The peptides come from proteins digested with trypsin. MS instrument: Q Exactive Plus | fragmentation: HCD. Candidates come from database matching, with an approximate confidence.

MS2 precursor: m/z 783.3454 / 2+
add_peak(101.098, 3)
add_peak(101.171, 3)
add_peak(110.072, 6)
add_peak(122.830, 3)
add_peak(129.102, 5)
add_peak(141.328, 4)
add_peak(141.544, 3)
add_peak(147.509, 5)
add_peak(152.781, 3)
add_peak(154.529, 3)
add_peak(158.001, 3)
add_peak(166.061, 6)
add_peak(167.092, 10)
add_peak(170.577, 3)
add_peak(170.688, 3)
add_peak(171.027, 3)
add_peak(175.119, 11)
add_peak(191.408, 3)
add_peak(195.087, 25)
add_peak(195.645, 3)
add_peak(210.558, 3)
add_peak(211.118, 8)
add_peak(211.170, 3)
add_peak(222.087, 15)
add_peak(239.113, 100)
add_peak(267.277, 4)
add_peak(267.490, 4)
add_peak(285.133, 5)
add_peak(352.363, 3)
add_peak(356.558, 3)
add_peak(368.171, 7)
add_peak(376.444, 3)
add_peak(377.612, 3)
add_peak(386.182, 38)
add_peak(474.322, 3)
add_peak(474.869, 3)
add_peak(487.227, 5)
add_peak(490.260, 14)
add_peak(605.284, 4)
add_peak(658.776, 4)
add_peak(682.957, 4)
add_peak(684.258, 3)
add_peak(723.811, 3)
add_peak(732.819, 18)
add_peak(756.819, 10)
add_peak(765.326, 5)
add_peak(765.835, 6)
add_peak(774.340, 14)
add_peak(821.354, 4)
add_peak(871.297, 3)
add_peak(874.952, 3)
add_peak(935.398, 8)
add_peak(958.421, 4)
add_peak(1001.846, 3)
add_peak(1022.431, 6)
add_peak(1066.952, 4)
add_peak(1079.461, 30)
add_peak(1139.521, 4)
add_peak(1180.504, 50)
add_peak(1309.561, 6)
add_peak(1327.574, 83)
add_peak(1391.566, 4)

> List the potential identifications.
THFTGSNSEDSVER, 0.99

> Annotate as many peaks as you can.
immonium H at 110.072; y1 at 175.119; a2 at 211.118; b2 at 239.113; int(HF) at 285.133; b3-18 at 368.171; b3 at 386.182; b4 at 487.227; y4 at 490.260; y5 at 605.284; y13-18^2+ at 723.811; y13^2+ at 732.819; p-18^2+ at 774.340; y7 at 821.354; y8 at 935.398; y9 at 1022.431; y10 at 1079.461; y11 at 1180.504; y12-18 at 1309.561; y12 at 1327.574; b13 at 1391.566

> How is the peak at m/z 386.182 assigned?
Peak at m/z 386.182, assigned b3: the first 3 residues (THF), charge 1+.